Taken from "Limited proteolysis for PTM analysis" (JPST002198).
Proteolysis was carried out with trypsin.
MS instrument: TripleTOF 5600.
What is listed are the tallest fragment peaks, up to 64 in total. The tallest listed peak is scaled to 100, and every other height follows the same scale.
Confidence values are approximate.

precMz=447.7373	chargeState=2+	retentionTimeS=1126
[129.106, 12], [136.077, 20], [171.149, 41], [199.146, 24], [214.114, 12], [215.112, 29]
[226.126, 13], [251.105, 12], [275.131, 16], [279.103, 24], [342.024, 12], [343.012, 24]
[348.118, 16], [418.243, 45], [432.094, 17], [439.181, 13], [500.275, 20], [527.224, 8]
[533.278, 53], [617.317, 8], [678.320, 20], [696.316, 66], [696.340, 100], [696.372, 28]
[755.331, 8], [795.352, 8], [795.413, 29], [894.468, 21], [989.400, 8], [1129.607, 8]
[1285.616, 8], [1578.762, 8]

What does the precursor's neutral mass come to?
893.460 Da. Working: subtract the proton mass 1.00728 from the m/z, then multiply by 2.

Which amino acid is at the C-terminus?
Arginine, R.

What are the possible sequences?
VVYDSVGR
Assignment confidence: 99%

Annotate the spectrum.
- 136.077: imm. Y
- 171.149: a(2)
- 199.146: b(2)
- 215.112: y(2)-NH3
- 251.105: int. YD-CO
- 279.103: int. YD
- 418.243: y(4)
- 533.278: y(5)
- 678.320: y(6)-H2O
- 696.340: y(6)
- 795.413: y(7)

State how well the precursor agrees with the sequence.
Calculated m/z: 447.7376; error: -0.7 ppm.

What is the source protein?
Quinone oxidoreductase 1 (qorA, P28304, Escherichia coli), residues 212 to 219.

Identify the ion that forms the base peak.
Identity of m/z 696.340: y(6) - the last 6 residues (YDSVGR), charge 1+.